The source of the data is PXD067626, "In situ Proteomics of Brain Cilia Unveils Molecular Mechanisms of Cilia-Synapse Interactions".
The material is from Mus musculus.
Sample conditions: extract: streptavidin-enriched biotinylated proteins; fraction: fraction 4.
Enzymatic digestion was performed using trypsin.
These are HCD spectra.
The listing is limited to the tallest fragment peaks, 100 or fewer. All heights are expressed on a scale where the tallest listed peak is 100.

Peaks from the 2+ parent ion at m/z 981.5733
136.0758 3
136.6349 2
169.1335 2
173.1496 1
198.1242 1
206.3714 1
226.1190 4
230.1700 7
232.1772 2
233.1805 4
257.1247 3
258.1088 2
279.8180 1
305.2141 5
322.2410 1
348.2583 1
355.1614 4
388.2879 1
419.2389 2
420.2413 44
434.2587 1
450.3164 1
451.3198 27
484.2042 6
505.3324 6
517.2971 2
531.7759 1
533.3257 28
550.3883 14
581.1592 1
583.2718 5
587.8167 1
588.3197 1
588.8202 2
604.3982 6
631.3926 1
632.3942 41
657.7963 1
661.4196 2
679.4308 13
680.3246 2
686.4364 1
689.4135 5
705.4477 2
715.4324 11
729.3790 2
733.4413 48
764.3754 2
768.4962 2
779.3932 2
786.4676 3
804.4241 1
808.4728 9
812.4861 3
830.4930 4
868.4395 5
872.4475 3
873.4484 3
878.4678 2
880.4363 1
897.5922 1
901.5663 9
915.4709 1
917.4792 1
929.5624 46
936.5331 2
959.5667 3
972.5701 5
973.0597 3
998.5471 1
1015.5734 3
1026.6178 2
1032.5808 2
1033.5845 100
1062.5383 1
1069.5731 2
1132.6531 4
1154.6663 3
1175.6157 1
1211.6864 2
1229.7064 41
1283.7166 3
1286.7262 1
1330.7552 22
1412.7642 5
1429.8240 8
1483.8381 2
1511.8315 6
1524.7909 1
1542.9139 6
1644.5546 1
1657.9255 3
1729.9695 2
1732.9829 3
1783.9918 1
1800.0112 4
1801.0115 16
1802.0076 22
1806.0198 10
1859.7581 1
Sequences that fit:
1. (tmtpro)-DIVTPVPQEEVK(tmtpro) 99%
Chemical formula: C76[13C]14H150N16[15N]4O27 | Calculated mass: 1961.1330 Da | Cleavages seen: 11 of 11 | Protein's organism: Mus musculus | Order taken from the database: none
Assignments: 198.1242: internal PQ-CO, 226.1190: internal PQ, 258.1088: internal QE, 305.2141: cleaved tag, 355.1614: internal PQE, 420.2413: b1, 451.3198: y1, 484.2042: internal PQEE, 505.3324: a2, 517.2971: y6²⁺, 533.3257: b2, 550.3883: y2, 583.2718: internal PQEEV, 604.3982: a3, 632.3942: b3, 661.4196: y3-H2O, 679.4308: y3, 680.3246: internal PVPQEE, 705.4477: a4, 715.4324: b4-H2O, 733.4413: b4, 808.4728: y4, 812.4861: b5-H2O, 830.4930: b5, 901.5663: a6, 929.5624: b6, 936.5331: y5, 972.5701: precursor-H2O²⁺, 973.0597: precursor-NH3²⁺, 1015.5734: y6-H2O, 1026.6178: b7, 1033.5845: y6, 1132.6531: y7, 1154.6663: b8, 1211.6864: y8-H2O, 1229.7064: y8, 1283.7166: b9, 1330.7552: y9, 1412.7642: b10, 1429.8240: y10, 1483.8381: a11, 1511.8315: b11, 1542.9139: y11